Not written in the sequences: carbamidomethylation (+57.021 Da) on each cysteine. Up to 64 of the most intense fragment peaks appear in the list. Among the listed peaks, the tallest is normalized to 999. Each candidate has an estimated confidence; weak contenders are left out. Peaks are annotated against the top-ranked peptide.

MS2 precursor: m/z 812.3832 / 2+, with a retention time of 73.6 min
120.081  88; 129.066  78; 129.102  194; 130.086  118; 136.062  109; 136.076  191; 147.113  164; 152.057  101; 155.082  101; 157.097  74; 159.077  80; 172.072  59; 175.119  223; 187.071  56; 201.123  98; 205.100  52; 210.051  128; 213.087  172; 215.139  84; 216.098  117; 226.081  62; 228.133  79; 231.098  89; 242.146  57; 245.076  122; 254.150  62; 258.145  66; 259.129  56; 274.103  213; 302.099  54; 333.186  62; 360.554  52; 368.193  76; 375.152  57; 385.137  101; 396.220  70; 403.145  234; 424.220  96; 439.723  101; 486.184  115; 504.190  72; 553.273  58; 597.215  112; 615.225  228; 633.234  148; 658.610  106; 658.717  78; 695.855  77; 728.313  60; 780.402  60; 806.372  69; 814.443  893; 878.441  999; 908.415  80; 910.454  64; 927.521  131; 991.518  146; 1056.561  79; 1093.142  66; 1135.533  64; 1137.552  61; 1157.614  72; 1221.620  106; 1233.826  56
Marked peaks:
b2 159.077
y1 175.119
b3 274.103
GDE internal 302.099
y3 333.186
a4 375.152
b4-H2O 385.137
b4 403.145
y8++ 439.723
b5-H2O 486.184
b5 504.190
b6-H2O 615.225
b6 633.234
b7-H2O 728.313
y8-CH4SO 814.443
y8 878.441
y9-CH4SO 927.521
y9 991.518
y10-CH4SO 1056.561
y11-CH4SO 1157.614
y11 1221.620
Best hit: TGDETEIPM(ox)STLASR
Confidence: confident, 99%
Also possible: -
Mods: oxidation on M9
Formula: C65H110N18O28S
Calculated monoisotopic mass: 1622.7458 Da
Explained intensity: 52%
Cleavages seen: 8 of 14
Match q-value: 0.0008
Species: Caenorhabditis elegans
Neutral mass: 1622.752 Da
Residues the ladder does not order: T1-G2, P8-L12, A13-S14

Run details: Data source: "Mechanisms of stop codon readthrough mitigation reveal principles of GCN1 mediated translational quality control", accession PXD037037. Species listed for the study: Caenorhabditis elegans and Homo sapiens. Enzymatic digestion was performed using trypsin. These are HCD spectra acquired on Q Exactive HF.